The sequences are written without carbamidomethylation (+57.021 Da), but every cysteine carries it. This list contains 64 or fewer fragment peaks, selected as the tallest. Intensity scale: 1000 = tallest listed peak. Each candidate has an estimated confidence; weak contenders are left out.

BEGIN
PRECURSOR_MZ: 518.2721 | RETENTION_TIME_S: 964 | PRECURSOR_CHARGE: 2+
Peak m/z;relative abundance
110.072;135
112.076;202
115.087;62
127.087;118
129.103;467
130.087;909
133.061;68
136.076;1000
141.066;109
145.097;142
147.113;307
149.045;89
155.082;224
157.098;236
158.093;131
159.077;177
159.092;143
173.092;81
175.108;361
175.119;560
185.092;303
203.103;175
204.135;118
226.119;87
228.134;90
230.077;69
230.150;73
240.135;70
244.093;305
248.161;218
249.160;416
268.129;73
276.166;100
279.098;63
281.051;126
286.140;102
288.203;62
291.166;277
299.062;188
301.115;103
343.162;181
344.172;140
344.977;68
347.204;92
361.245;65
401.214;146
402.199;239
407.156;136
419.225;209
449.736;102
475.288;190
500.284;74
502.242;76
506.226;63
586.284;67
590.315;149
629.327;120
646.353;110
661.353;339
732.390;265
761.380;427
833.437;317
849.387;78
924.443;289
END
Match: TTTAADNLTK
Match confidence: 99%
Modifications: none; Matched intensity: 36%; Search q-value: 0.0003; Source protein: Protein Flattop (Cfap126, Q6P8X9); Taxon: Mus musculus; Observed mass: 1034.530 Da
Peaks accounted for: [(129.103, "y1-H2O"), (130.087, "y1-NH3"), (147.113, "y1"), (175.108, "a2"), (185.092, "b2-H2O"), (203.103, "b2"), (230.150, "y2-H2O"), (248.161, "y2"), (286.140, "b3-H2O"), (301.115, "internal-ADN"), (343.162, "internal-DNL"), (361.245, "y3"), (475.288, "y4"), (590.315, "y5"), (661.353, "y6"), (732.390, "y7"), (833.437, "y8")]

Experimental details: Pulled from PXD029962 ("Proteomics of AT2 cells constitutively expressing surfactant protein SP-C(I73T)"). This sample is of Mus musculus origin. Recorded for this sample: strain: C57BL/6J; material: isolated lung alveolar type 2 cells; genotype: Sftpc I73T knock-in (I73T/CreERT). The protein sample was treated with trypsin for digestion. Instrument and fragmentation method: Q Exactive HF, HCD.